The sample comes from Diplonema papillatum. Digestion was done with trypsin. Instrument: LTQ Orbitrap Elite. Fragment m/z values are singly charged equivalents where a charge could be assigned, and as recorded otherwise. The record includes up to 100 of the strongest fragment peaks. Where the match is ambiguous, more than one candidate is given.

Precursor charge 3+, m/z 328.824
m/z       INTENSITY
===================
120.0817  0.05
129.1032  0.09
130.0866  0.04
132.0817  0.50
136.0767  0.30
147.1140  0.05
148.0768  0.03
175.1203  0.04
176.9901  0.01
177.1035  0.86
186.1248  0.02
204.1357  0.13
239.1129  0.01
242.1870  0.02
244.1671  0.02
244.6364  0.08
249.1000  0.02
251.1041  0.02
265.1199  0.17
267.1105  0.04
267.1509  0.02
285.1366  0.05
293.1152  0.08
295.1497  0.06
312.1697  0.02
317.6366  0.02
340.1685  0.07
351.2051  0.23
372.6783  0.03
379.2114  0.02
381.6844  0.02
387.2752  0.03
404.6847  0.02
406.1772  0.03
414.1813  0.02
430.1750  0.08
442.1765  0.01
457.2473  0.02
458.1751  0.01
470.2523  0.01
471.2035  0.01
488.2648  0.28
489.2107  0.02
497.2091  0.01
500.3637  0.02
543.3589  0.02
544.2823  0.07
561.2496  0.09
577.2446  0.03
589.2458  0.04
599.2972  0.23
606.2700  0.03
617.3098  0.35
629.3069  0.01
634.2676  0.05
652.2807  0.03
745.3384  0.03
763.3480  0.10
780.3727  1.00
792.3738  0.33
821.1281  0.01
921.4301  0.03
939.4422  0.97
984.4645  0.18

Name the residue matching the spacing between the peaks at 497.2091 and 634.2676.
Gap of 137.0585 observed, consistent with residue mass 137.0589 for histidine (H).

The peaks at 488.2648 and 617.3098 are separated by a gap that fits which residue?
The step is 129.0450; glutamate (E) has residue mass 129.0426 and matches it.

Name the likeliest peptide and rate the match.
1) [Carbamidomethyl]-FYEHFGK (prob. 0.85)

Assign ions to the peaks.
| m/z | ion |
|---|---|
| 120.0817 | imm F |
| 129.1032 | y1-H2O |
| 130.0866 | y1-NH3 |
| 136.0767 | imm Y |
| 147.1140 | y1 |
| 177.1035 | a1 |
| 186.1248 | y2-H2O |
| 204.1357 | y2 |
| 244.6364 | y4 2+ |
| 249.1000 | int. EH-H2O |
| 265.1199 | int. YE-CO |
| 267.1105 | int. EH |
| 285.1366 | int. HF |
| 293.1152 | int. YE |
| 317.6366 | b4 2+ |
| 340.1685 | a2 |
| 351.2051 | y3 |
| 381.6844 | y6-H2O 2+ |
| 414.1813 | int. EHF |
| 430.1750 | int. YEH |
| 470.2523 | y4-H2O |
| 471.2035 | int. EHFG |
| 488.2648 | y4 |
| 497.2091 | b3 |
| 577.2446 | int. YEHF |
| 599.2972 | y5-H2O |
| 606.2700 | a4 |
| 617.3098 | y5 |
| 634.2676 | b4 |
| 763.3480 | y6-NH3 |
| 780.3727 | y6 |
| 984.4645 | p |

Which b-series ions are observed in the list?
b3 and b4.

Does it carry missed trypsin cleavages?
No.

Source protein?
Heat shock protein 90 (HSP-90, Q8I8Z4), residues 396 to 402.